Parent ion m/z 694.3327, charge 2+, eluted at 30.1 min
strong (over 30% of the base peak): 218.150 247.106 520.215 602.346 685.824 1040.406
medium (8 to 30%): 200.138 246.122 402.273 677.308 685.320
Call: QYNDQHAEAIAK
Confidence in the match: 0.90
PTMs: none | Formula: C59H90N18O21 | Monoisotopic mass: 1386.6528 Da | Share of listed intensity explained: 82% | Bonds covered: 3 of 11 | From protein: Beta-ketodecanoyl-[acyl-carrier-protein] synthase (PA3286, Q9HYV7) | Organism: Pseudomonas aeruginosa | Neutral mass: 1386.651 Da | Order taken from the database: Q1-H6, A7-E8, A9-I10, A11-K12
Fragment annotation: y2 (218.150); y4 (402.273); y6 (602.346); y2-H2O (200.138); b9-NH3 (1040.406); b9-H2O^2 (520.215); precursor-H2O^2 (685.320); precursor-NH3^2 (685.824)

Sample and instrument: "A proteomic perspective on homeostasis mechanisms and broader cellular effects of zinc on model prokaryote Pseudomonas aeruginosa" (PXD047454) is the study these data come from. The sample was taken from Pseudomonas aeruginosa PAO1. Conditions of this sample: material: cells; medium: M9 minimal medium; time: 16 h (mid-log phase). Peptides were produced with trypsin as the protease. Mass spectrometer used: Q Exactive.